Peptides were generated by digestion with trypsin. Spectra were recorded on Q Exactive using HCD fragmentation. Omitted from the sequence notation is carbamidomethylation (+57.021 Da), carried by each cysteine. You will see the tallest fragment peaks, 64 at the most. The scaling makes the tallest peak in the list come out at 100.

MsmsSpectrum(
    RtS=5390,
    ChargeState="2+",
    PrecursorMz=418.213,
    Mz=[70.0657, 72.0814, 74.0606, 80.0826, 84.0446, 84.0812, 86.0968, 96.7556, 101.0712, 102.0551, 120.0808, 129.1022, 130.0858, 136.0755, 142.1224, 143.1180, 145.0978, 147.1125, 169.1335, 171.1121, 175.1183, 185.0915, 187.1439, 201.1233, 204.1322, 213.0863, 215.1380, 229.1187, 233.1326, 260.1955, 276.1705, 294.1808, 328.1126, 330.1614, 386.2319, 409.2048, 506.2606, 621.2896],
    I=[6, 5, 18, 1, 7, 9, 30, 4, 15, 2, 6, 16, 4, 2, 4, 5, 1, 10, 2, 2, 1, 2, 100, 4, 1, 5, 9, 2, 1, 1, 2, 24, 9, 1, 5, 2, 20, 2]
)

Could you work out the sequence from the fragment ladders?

From precursor m/z 418.213 and charge 2+, the neutral mass comes to 834.411 Da.

For the y series, read from the C-terminus and start from water plus a proton (19.018):
y1 147.1125: +128.0947 = K
y2 294.1808: +147.0683 = F
y3 409.2048: +115.0240 = D
y4 506.2606: +97.0558 = P
y5 621.2896: +115.0290 = D
From the last y ion to the intact peptide (MH+): 214.13 = possibly L/I + T

b series, N-terminal residue first, counted from a proton (1.007):
b2 215.1380: +214.1307 = possibly L/I + T
b3 330.1614: +115.0234 = D

Partial sequence: (214.1307 Da)DPDFK.

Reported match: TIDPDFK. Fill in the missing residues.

214.1307 = TI (calculated 214.132)
Peptide mass: 834.412 Da (calculated).

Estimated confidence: firm, 99%
Matched peaks:
- 147.1125: y1
- 294.1808: y2
- 409.2048: y3
- 506.2606: y4
- 621.2896: y5
- 215.1380: b2
- 330.1614: b3
- 129.1022: y1-H2O
- 130.0858: y1-NH3
- 276.1705: y2-H2O
- 74.0606: a1
- 187.1439: a2
- 185.0915: internal-DP-CO
- 201.1233: internal-ID-CO
- 213.0863: internal-DP
- 229.1187: internal-ID
- 328.1126: internal-DPD
- 70.0657: Imm-P
- 84.0812: Imm-K-NH3
- 86.0968: Imm-L/I
- 120.0808: Imm-F